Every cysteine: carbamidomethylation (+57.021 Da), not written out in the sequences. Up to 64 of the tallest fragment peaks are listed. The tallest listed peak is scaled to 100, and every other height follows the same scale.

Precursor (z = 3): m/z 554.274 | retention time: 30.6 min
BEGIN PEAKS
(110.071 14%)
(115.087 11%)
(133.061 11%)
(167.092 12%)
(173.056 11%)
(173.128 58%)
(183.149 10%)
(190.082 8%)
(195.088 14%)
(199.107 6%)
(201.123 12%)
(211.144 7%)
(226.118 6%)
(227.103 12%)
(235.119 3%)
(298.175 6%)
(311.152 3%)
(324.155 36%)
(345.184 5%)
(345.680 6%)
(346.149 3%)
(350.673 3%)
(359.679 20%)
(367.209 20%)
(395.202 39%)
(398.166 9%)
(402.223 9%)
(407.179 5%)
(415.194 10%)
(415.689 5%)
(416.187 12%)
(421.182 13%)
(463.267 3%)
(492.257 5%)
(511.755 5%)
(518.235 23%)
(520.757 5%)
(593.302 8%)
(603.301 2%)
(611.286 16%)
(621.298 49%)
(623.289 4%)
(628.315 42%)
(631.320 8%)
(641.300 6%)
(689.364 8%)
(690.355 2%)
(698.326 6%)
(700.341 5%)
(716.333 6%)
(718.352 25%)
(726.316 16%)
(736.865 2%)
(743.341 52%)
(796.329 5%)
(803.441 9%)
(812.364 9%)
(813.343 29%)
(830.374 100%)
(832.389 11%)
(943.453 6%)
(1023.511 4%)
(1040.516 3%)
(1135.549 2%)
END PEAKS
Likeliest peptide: SLGHPEPLSN[Deamidated]GRPQGN, probability 0.99
Chemical formula: C69H109N23O25
Theoretical neutral mass: 1659.7965 Da
Cleavages seen: 11 of 15
Protein match: Presenilin-1 (PSEN1, P49768)
Organism: Homo sapiens
Observed mass: 1659.800 Da
Order not shown by the fragments: S1-L2, G3-H4, G11-R12, P13-Q14
Interpreted peaks: 110.071 is imm H, 133.061 is y1, 167.092 is int. GH-CO, 173.056 is y2-NH3, 173.128 is a2, 183.149 is int. PL-CO, 190.082 is y2, 195.088 is int. GH, 199.107 is int. PE-CO, 201.123 is b2, 211.144 is int. PL, 226.118 is int. PQ, 227.103 is int. PE, 235.119 is int. HP, 298.175 is int. PLS, 311.152 is b6++, 324.155 is int. PEP, 350.673 is b7-H2O++, 359.679 is b7++, 367.209 is a4, 395.202 is b4, 398.166 is y4-NH3, 407.179 is y8-NH3++, 415.194 is y4, 415.689 is y8++, 416.187 is int. SN[Deamidated]GR, 421.182 is int. GHPE, 492.257 is b5, 511.755 is y10-H2O++, 520.757 is y10++, 593.302 is a6, 611.286 is y6-NH3, 621.298 is b6, 628.315 is y6, 690.355 is a7, 700.341 is b7-H2O, 718.352 is b7, 726.316 is y7-NH3, 743.341 is y7, 812.364 is y8-H2O, 813.343 is y8-NH3, 830.374 is y8, 943.453 is y9, 1040.516 is y10

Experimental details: The sample was prepared from Homo sapiens. Fragmentation | HCD.